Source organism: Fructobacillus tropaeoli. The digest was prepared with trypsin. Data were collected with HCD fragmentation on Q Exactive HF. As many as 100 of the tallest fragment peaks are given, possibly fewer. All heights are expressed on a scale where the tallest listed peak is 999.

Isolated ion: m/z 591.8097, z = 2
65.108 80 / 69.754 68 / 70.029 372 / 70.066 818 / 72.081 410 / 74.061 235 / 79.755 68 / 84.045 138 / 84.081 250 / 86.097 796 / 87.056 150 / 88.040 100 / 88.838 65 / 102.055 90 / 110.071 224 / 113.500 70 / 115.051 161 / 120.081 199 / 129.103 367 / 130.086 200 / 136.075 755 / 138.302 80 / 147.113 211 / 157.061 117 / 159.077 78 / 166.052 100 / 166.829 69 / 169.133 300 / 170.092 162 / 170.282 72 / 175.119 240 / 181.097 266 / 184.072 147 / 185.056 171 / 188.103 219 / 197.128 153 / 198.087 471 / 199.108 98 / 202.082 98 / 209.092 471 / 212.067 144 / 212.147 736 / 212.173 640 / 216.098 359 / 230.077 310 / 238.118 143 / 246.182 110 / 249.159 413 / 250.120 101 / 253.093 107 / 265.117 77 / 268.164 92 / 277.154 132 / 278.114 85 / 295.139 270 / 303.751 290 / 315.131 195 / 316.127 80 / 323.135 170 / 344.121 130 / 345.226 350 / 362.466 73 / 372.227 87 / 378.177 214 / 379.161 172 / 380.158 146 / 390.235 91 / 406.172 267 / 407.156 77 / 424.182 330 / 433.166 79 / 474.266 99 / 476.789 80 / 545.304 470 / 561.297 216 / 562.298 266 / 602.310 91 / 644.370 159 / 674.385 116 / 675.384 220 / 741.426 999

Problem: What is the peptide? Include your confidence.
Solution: EPGGTPVAEGIR
Chance of being right: 0.99

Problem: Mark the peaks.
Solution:
- y1 +R, 175.12
- y3 +GI, 345.23
- y4 +E, 474.27
- y5 +A, 545.30
- y6 +V, 644.37
- y7 +P, 741.43
- b2-H2O, 209.09
- b4-H2O, 323.14
- b5-H2O, 424.18
- a1, 102.06
- a2, 199.11
- GGT-H2O internal, 198.09
- GGT internal, 216.10
- PVA internal, 268.16
- immonium P, 70.07
- immonium V, 72.08
- immonium T, 74.06
- immonium E-H2O, 84.05
- immonium L/I, 86.10

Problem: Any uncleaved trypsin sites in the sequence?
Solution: No.

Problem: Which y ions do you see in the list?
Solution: y1, y3, y4, y5, y6 and y7.